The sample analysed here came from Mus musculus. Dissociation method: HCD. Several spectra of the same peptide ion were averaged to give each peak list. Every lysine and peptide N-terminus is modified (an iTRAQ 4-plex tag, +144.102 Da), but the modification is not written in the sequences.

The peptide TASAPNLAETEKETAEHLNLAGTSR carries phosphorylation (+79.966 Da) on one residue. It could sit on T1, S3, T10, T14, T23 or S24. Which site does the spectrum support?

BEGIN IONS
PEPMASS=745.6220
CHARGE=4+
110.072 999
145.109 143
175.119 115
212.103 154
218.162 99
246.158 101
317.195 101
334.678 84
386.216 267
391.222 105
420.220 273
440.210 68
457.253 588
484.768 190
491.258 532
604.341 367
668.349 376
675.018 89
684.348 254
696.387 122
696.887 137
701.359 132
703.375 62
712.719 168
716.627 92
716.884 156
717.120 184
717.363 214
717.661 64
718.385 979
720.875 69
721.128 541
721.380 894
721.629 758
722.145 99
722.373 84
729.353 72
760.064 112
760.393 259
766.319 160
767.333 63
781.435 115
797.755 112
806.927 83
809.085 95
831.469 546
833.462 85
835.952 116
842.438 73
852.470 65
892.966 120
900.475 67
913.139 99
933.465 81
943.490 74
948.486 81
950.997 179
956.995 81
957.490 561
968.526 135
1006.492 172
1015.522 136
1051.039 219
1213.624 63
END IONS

It sits on S3: TAS[Phospho]APNLAETEKETAEHLNLAGTSR. The ion evidence from b1 at 246.158 and b2 at 317.195 matches a modified S3 and not a modification on T1. The fragment evidence, b6 at 766.319, y16 2+ at 950.997 and y18 2+ at 1051.039, agrees with S3 but not with T10. Checked against b6 at 766.319, y16 2+ at 950.997 and y18 2+ at 1051.039: S3 fits, no fit for T14.

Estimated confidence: firm
Interpreted peaks:
| m/z | ion |
|---|---|
| 110.07 | immonium H |
| 718.39 | y7 |
| 721.38 | precursor-H3PO4 4+ iso1 |
| 721.63 | precursor-H3PO4 4+ iso2 |
| 457.25 | b4-H3PO4 |
| 957.49 | b16-H3PO4 2+ |
| 831.47 | y8 |
| 721.13 | precursor-H3PO4 4+ |
| 491.26 | y5 |
| 668.35 | b6-H3PO4 |
| 604.34 | y6 |
| 420.22 | y4 |
| 386.22 | b3-H3PO4 |
| 1051.04 | y18 2+ |
| 484.77 | y9 2+ |
| 951.00 | y16 2+ |
| 766.32 | b6 |
| 212.10 | PN internal |
| 145.11 | cleaved tag |
| 1015.52 | y17 2+ |
| 968.53 | y9 |
| 701.36 | y7-NH3 |
| 892.97 | b15-H3PO4 2+ |
| 835.95 | y14 2+ |
| 175.12 | y1 |
| 781.44 | b7-H3PO4 |
| 317.20 | b2 |
| 246.16 | b1 |
| 218.16 | a1 |
| 809.09 | y21 3+ |
| 806.93 | b13-H3PO4 2+ |
| 900.48 | y15 2+ |
| 852.47 | b8-H3PO4 |
| 767.33 | b6 iso1 |